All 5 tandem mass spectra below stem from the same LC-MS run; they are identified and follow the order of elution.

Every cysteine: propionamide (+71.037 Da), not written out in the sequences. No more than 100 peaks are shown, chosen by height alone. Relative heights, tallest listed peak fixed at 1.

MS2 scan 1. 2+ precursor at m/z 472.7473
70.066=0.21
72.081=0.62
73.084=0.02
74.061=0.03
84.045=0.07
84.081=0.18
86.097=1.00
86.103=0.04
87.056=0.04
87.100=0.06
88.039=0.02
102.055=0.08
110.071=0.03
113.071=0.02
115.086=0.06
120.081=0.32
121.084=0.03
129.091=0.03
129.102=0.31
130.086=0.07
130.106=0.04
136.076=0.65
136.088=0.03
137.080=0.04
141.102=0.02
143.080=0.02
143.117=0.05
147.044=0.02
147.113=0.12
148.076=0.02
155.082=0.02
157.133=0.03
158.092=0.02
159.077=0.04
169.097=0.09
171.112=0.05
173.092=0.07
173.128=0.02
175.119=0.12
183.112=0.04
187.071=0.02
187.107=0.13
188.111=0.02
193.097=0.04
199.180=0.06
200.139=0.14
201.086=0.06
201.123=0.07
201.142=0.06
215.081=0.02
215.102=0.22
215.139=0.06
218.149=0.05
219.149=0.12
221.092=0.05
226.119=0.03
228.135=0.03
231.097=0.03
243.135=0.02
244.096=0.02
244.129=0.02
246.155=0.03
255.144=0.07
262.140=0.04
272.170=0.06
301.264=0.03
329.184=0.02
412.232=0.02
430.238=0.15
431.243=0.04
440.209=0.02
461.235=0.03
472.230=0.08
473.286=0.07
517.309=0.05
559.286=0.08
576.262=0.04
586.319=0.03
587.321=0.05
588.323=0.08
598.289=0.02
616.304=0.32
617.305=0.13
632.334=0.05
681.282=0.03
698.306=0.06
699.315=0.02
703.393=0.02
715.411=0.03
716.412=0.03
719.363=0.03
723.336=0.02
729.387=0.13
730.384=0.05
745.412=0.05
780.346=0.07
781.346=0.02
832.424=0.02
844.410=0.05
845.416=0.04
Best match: VDLGEGTPR picked at isotope +1 - 99%
PTMs: none; Formula: C39H66N12O15; Share of listed intensity explained: 48%; Order taken from the database: G6-T7
Annotation: 70.066 (imm(P)), 72.081 (imm(V)), 73.084 (imm(V) isotope), 74.061 (imm(T)), 84.045 (imm(E-H2O)), 86.097 (imm(L/I)), 87.100 (imm(L/I) isotope), 88.039 (imm(D)), 102.055 (imm(E)), 143.117 (internal LG-CO), 158.092 (y1-NH3+), 159.077 (internal GT), 171.112 (internal LG), 175.119 (y1+), 187.071 (internal GE), 187.107 (a2+), 188.111 (a2+ isotope), 215.102 (b2+), 255.144 (y2-NH3+), 272.170 (y2+), 412.232 (y4-H2O+), 430.238 (y4+), 431.243 (y4+ isotope), 559.286 (y5+), 598.289 (y6-H2O+), 616.304 (y6+), 617.305 (y6+ isotope), 729.387 (y7+), 730.384 (y7+ isotope), 844.410 (y8+), 845.416 (y8+ isotope)

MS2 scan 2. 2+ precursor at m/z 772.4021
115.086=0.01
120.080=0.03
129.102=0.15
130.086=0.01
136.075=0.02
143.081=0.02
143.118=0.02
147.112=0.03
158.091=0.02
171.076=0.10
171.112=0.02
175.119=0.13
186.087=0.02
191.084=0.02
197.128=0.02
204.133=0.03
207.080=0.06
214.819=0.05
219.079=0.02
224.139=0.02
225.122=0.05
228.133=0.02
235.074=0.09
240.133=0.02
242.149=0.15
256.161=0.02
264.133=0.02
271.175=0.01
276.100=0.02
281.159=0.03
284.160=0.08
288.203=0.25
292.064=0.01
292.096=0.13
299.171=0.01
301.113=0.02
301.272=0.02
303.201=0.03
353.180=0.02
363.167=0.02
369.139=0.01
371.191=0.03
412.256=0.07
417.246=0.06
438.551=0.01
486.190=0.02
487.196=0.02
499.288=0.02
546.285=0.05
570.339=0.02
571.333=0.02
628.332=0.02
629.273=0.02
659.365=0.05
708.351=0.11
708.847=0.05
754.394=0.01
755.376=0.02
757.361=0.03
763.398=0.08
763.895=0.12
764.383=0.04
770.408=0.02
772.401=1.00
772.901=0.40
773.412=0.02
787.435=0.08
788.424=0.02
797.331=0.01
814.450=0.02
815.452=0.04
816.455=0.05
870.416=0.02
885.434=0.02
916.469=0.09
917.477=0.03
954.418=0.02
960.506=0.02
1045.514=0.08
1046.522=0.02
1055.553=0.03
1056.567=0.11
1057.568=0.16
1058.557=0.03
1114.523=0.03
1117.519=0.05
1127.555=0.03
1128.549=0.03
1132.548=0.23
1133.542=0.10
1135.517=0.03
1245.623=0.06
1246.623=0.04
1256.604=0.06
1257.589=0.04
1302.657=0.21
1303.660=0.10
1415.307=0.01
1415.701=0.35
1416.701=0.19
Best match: KP[Oxidation]GLSEEQIEEIR - 90%
PTMs: oxidation on P2; Formula: C65H110N18O25; Precursor error: +0.5 ppm; Share of listed intensity explained: 74%; Order taken from the database: none
Annotation: 143.081 (internal P[Oxidation]G-CO), 143.118 (internal GL-CO), 158.091 (y1-NH3+), 171.076 (internal P[Oxidation]G), 171.112 (internal GL), 175.119 (y1+), 224.139 (b2-H2O+), 225.122 (b2-NH3+), 242.149 (b2+), 271.175 (a3+), 281.159 (b3-H2O+), 284.160 (internal P[Oxidation]GL), 288.203 (y2+), 299.171 (b3+), 353.180 (internal EQI-H2O), 371.191 (internal EQI), 412.256 (b4+), 417.246 (y3+), 499.288 (b5+), 546.285 (y4+), 628.332 (b6+), 629.273 (internal P[Oxidation]GLSEE), 659.365 (y5+), 708.351 (y12++), 708.847 (y12++ isotope), 757.361 (b7+), 763.398 (parent-H2O++), 763.895 (parent-NH3++), 770.408 (y6-NH3+), 772.401 (parent++), 772.901 (parent++ isotope), 787.435 (y6+), 885.434 (b8+), 916.469 (y7+), 917.477 (y7+ isotope), 1045.514 (y8+), 1046.522 (y8+ isotope), 1114.523 (y9-H2O+), 1127.555 (b10+), 1128.549 (b10+ isotope), 1132.548 (y9+), 1133.542 (y9+ isotope), 1245.623 (y10+), 1246.623 (y10+ isotope), 1256.604 (b11+), 1302.657 (y11+), 1303.660 (y11+ isotope), 1415.701 (y12+), 1416.701 (y12+ isotope)

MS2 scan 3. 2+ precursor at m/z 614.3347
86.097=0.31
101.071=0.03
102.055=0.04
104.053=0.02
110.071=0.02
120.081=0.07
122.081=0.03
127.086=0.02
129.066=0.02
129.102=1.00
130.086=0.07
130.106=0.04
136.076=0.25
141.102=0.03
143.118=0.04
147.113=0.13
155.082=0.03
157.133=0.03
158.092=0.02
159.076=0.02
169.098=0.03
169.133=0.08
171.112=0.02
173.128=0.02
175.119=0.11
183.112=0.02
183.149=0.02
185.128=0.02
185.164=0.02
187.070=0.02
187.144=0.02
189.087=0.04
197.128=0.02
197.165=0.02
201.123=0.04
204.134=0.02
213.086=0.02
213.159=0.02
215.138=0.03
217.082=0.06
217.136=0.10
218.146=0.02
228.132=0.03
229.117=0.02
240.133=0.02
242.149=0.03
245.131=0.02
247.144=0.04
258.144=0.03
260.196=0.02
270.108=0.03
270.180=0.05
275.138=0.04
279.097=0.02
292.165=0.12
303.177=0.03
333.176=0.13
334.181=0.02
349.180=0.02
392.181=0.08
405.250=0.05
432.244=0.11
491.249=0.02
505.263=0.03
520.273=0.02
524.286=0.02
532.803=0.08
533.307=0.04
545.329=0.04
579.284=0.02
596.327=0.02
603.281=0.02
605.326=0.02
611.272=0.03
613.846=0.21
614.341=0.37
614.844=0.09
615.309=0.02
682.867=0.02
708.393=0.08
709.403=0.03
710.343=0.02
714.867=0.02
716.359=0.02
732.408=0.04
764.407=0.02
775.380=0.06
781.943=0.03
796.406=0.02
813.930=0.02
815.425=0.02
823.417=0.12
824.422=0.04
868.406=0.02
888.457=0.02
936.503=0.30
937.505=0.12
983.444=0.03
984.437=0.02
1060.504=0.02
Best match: YKLN[Deamidated]YIVGEK - 99%
PTMs: deamidation on N4; Formula: C58H90N12O17; Precursor error: +0.1 ppm; Share of listed intensity explained: 57%; Order taken from the database: G8-E9
Annotation: 86.097 (imm(L/I)), 102.055 (imm(E)), 129.102 (y1-H2O+), 130.086 (y1-NH3+), 130.106 (y1-H2O+ isotope), 136.076 (imm(Y)), 147.113 (y1+), 258.144 (y2-H2O+), 270.180 (internal IVG), 275.138 (b2-NH3+), 292.165 (b2+), 333.176 (y3+), 334.181 (y3+ isotope), 392.181 (internal LN[Deamidated]Y), 405.250 (b3+), 432.244 (y4+), 491.249 (internal N[Deamidated]YIV), 505.263 (internal LN[Deamidated]YI), 520.273 (b4+), 524.286 (y9-NH3++), 532.803 (y9++), 533.307 (y9++ isotope), 545.329 (y5+), 605.326 (parent-H2O++), 708.393 (y6+), 823.417 (y7+), 824.422 (y7+ isotope), 936.503 (y8+), 937.505 (y8+ isotope)

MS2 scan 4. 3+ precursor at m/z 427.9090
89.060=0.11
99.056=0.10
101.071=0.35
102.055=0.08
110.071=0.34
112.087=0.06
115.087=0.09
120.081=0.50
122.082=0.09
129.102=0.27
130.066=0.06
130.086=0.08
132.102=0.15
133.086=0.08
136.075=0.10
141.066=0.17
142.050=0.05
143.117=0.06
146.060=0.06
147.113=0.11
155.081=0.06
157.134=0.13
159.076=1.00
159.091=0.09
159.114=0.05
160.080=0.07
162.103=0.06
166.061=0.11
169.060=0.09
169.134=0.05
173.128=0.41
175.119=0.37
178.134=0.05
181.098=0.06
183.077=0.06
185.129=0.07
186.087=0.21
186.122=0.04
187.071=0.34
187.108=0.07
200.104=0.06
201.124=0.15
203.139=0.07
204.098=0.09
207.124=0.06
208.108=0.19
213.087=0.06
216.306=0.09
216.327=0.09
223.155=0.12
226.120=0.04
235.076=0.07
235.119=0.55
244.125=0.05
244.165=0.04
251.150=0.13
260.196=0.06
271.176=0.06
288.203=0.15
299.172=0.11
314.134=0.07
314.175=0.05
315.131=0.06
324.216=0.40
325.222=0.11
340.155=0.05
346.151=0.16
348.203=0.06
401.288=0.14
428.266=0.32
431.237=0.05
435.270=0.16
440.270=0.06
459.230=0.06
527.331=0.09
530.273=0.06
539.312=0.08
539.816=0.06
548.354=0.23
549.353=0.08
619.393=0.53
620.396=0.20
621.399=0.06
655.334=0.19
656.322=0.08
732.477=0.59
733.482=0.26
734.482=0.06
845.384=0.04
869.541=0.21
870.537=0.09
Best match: DAQPHLAFLLR picked at isotope +1 - 99%
PTMs: none; Formula: C59H93N17O15; Share of listed intensity explained: 56%; Order taken from the database: D1-A2
Annotation: 101.071 (imm(Q)), 110.071 (imm(H)), 112.087 (imm(R-NH3)), 120.081 (imm(F)), 157.134 (internal LA-CO), 159.076 (a2+), 160.080 (a2+ isotope), 169.060 (b2-H2O+), 175.119 (y1+), 185.129 (internal LA), 187.071 (b2+), 200.104 (internal AQ), 207.124 (internal PH-CO), 223.155 (internal HL-CO), 226.120 (internal QP), 235.119 (internal PH), 251.150 (internal HL), 271.176 (y2-NH3+), 288.203 (y2+), 315.131 (b3+), 348.203 (internal PHL), 401.288 (y3+), 435.270 (y7++), 539.312 (y9-NH3++), 539.816 (y9-NH3++ isotope), 548.354 (y4+), 549.353 (y4+ isotope), 619.393 (y5+), 620.396 (y5+ isotope), 621.399 (y5+ 2nd isotope), 732.477 (y6+), 733.482 (y6+ isotope), 734.482 (y6+ 2nd isotope), 869.541 (y7+), 870.537 (y7+ isotope)

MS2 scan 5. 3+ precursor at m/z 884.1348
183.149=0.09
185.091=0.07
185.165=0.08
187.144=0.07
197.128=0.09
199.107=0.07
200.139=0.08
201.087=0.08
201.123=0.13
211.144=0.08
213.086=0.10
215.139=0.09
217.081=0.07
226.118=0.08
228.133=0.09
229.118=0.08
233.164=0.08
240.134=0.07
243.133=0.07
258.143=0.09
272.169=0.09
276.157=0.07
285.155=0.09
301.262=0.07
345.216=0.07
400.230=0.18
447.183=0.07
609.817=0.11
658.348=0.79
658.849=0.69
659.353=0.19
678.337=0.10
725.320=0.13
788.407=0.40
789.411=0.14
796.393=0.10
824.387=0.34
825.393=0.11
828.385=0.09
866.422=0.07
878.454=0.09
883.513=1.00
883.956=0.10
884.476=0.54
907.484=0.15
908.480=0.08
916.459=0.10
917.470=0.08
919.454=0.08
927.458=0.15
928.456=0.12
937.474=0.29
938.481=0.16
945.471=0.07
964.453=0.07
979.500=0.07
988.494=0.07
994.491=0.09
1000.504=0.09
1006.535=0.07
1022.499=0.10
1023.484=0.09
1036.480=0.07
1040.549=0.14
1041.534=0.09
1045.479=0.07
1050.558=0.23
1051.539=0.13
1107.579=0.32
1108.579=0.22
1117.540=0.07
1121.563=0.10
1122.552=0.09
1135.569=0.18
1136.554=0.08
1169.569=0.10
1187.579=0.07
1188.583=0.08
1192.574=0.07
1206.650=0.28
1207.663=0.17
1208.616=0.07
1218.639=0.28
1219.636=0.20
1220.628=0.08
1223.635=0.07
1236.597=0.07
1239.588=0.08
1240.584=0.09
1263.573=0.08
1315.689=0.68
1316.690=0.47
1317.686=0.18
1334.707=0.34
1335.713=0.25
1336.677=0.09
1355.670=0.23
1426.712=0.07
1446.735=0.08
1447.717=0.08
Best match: IDSQSGHVILGVQPPDVYQQVIEK picked at isotope +1 - 98%
PTMs: none; Formula: C118H189N31O38; Share of listed intensity explained: 52%; Order taken from the database: I1-D2, S3-H7, P15-V17, Y18-I22, E23-K24
Annotation: 185.091 (internal PD-CO), 200.139 (internal VQ-CO), 201.123 (a2+), 213.086 (internal PD), 215.139 (internal IE-CO), 226.118 (internal QP), 228.133 (internal VQ), 229.118 (b2+), 243.133 (internal IE), 258.143 (y2-H2O+), 276.157 (y2+), 285.155 (internal GVQ), 609.817 (y10++), 658.348 (y11++), 658.849 (y11++ isotope), 659.353 (y11++ 2nd isotope), 725.320 (b7+), 796.393 (a8+), 824.387 (b8+), 825.393 (b8+ isotope), 907.484 (y7+), 908.480 (y7+ isotope), 919.454 (b9-H2O+), 937.474 (b9+), 938.481 (b9+ isotope), 1050.558 (b10+), 1107.579 (b11+), 1108.579 (b11+ isotope), 1206.650 (b12+), 1207.663 (b12+ isotope), 1218.639 (y10+), 1219.636 (y10+ isotope), 1315.689 (y11+), 1316.690 (y11+ isotope), 1317.686 (y11+ 2nd isotope), 1334.707 (b13+), 1335.713 (b13+ isotope), 1426.712 (y12-NH3+)

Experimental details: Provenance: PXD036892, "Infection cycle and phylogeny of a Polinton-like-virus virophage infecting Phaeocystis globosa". Experimental condition: method: Q Exactive HF. Proteolysis: trypsin. Peptide fragmentation: HCD.